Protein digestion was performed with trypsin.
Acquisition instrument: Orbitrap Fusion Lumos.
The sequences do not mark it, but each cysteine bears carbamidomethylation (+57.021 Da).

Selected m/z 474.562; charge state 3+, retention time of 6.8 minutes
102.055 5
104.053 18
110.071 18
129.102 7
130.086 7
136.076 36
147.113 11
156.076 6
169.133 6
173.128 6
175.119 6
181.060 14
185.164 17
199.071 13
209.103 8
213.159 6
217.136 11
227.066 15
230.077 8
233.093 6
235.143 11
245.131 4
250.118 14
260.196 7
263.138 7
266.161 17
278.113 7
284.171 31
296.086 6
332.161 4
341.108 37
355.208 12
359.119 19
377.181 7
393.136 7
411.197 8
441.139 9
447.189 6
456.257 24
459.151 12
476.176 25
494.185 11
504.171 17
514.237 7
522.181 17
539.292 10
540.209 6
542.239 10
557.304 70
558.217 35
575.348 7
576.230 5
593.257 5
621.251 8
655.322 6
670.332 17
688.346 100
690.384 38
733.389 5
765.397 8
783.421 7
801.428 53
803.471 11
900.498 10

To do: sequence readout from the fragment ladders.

The precursor ion (m/z 474.562, charge 3+) has a neutral mass of 1420.664 Da.

Start at 19.018 (water plus a proton) and follow the y series from the C-terminus:
y1 147.113: +128.095 = K
y2 284.171: +137.058 = H
y3 355.208: +71.037 = A
y4 456.257: +101.049 = T
y5 557.304: +101.047 = T
y6 688.346: +131.042 = M
y7 801.428: +113.082 = L/I
y8 900.498: +99.070 = V
Gap from the last y ion to MH+: 521.17 = a gap that this step does not resolve

In the b series, reading runs from the N-terminus and begins at a proton (1.007):
b? 359.119: +358.112 = a gap that this step does not resolve
b? 522.181: +163.062 = Y
b? 621.251: +99.070 = V

Result: {358.112}YVLMTTAHK, incomplete where a mass is shown. I and L are not distinguished.

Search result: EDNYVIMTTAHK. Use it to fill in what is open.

358.112: EDN, 358.112 by calculation
The peptide's calculated mass is 1420.666 Da.

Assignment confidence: 0.99
Labelled peaks: {"102.055": "a(1)", "104.053": "immonium M", "110.071": "immonium H", "129.102": "y(1)-H2O", "130.086": "y(1)-NH3", "136.076": "immonium Y", "147.113": "y(1)", "185.164": "int VI-CO", "209.103": "int AH", "213.159": "int VI", "217.136": "int IM-CO", "227.066": "b(2)-H2O", "230.077": "int DN", "235.143": "int YV-CO", "245.131": "int IM", "250.118": "int NY-CO", "263.138": "int YV", "266.161": "y(2)-H2O", "278.113": "int NY", "284.171": "y(2)", "341.108": "b(3)-H2O", "355.208": "y(3)", "359.119": "b(3)", "377.181": "int NYV", "411.197": "int TTAH", "456.257": "y(4)", "494.185": "a(4)", "504.171": "b(4)-H2O", "522.181": "b(4)", "539.292": "y(5)-H2O", "557.304": "y(5)", "593.257": "a(5)", "621.251": "b(5)", "670.332": "y(6)-H2O", "688.346": "y(6)", "783.421": "y(7)-H2O", "801.428": "y(7)", "900.498": "y(8)"}